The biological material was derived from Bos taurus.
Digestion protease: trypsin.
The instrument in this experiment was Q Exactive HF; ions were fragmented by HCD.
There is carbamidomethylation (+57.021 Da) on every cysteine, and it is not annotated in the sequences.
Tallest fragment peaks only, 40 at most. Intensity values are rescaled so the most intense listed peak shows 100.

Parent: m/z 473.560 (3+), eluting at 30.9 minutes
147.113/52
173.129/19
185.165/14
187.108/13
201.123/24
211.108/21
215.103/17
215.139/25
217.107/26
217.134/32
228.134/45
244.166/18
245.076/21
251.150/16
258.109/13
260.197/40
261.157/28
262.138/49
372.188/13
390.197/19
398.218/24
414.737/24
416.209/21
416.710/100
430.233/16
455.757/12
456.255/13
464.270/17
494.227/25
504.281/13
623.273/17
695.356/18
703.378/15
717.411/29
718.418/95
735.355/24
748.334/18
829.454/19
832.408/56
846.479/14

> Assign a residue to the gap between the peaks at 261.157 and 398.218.
Subtraction gives 137.061, which matches the residue mass of histidine (H) (137.059).

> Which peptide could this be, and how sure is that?
- FLHPEATEAM(ox)EK - 99%

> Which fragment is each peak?
- y_1, 147.113
- b_2, 261.157
- y_4, 494.227
- b_3, 398.218
- b_6, 695.356
- y_5, 623.273
- y_4-CH4SO, 430.233

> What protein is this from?
Ubiquitin-like protein 4A (UBL4A, Q3SZ34), residues 144 to 155.

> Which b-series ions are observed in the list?
b2, b3 and b6.

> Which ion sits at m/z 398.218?
m/z: 398.218 | Ion: b_3 | Description: the first 3 residues (FLH), charge 1+

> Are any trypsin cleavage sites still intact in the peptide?
The peptide contains none.